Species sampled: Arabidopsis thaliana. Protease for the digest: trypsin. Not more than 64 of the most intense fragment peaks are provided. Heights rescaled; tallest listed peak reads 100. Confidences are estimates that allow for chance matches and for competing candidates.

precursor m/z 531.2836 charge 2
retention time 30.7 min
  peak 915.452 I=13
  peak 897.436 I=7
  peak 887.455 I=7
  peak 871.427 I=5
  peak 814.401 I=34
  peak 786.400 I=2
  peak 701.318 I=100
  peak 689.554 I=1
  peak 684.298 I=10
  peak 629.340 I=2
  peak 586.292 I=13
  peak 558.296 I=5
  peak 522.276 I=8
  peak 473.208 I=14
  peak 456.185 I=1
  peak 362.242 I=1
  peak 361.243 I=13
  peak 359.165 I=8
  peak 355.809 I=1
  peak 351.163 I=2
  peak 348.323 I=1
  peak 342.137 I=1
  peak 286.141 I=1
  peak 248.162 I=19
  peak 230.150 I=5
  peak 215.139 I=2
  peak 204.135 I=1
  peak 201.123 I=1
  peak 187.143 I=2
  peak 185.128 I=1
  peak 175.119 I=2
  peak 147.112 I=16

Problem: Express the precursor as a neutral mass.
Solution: 1060.553 Da; that is (m/z − 1.00728) times 2.

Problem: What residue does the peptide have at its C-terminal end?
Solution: Lysine, i.e. K.

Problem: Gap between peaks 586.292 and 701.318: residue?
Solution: The match is aspartate (D): gap 115.026, residue mass 115.027.

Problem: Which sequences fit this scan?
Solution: RSDNIDLTK, probability 0.99

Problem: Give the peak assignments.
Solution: y1 at 147.11; int(LT-28) at 187.14; int(LT) at 215.14; y2-18 at 230.15; y2 at 248.16; b3-17 at 342.14; b6^2+ at 351.16; b3 at 359.17; y3 at 361.24; b4-17 at 456.19; b4 at 473.21; precursor-18^2+ at 522.28; a5 at 558.30; b5 at 586.29; b6-17 at 684.30; b6 at 701.32; b7 at 814.40; a8 at 887.46; b8-18 at 897.44; b8 at 915.45

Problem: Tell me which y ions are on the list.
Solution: y1, y2 and y3.

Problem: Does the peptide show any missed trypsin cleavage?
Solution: The peptide has 1, after R1.